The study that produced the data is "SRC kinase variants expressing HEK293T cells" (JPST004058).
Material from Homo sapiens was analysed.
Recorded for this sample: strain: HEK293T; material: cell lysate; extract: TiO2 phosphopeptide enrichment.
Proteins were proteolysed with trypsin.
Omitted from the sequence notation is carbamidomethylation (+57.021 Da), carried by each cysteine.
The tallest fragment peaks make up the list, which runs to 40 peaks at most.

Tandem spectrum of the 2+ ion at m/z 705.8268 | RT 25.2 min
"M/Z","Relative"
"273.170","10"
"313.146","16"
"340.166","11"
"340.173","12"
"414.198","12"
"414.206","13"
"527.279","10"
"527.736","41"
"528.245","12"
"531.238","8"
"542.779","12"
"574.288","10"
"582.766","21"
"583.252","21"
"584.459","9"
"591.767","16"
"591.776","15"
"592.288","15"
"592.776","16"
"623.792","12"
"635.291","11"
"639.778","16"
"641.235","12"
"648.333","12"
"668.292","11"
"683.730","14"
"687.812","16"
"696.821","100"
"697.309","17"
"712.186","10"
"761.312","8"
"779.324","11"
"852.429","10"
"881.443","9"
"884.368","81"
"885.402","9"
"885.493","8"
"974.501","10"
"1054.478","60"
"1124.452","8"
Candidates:
#1 EVQGISEHY[Phospho]LR (99%)
Explained intensity: 56%
Bonds covered: 6 of 10
Protein match: 5'-3' exoribonuclease 1 (XRN1, Q8IZH2)
Measured neutral mass: 1409.639 Da
Stretches of unproven order: E1-V2, S6-E7, Y9-R11
Peaks accounted for: 414.20 b4 | 527.28 b5 | 527.74 y8++ | 531.24 y3 | 582.77 y9-H2O++ | 583.25 y9-NH3++ | 591.77 y9++ | 668.29 y4 | 696.82 precursor-H2O++ | 697.31 precursor-NH3++ | 779.32 y5-H2O | 884.37 y6 | 1054.48 y8